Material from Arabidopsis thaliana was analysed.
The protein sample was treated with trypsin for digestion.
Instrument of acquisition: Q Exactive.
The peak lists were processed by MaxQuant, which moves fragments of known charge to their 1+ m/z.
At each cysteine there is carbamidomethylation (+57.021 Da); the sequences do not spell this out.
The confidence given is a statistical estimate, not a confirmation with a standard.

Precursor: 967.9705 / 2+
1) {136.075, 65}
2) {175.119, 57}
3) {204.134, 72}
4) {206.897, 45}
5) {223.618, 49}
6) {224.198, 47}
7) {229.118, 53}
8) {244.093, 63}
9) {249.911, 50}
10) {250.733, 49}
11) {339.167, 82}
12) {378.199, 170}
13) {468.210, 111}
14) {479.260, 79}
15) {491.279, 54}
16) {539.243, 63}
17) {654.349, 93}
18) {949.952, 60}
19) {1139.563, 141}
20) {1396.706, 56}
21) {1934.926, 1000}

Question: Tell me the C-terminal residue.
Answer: Lysine, i.e. K.

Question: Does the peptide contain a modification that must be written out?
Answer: Yes, the peptide is modified: cyclisation to pyroglutamate on the N-terminus.

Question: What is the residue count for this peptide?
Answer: 17 residues in total.

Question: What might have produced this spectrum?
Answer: [-17.0265]-QLNEAEKELNEYLSSGK
Probability correct: 99%
Next best: nothing close

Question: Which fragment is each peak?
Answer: y2 = 204.134 | y4 = 378.199 | y5 = 491.279 | y6 = 654.349 | y10 = 1139.563 | y12 = 1396.706 | b3 = 339.167 | b4 = 468.210 | b5 = 539.243 | prec = 1934.926 | immonium Y = 136.075

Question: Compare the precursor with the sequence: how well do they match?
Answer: The calculated value is m/z 967.9707, and the resulting error is -0.2 ppm.

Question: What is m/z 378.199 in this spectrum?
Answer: For m/z 378.199, the assignment is y4: the last 4 residues (SSGK), charge 1+.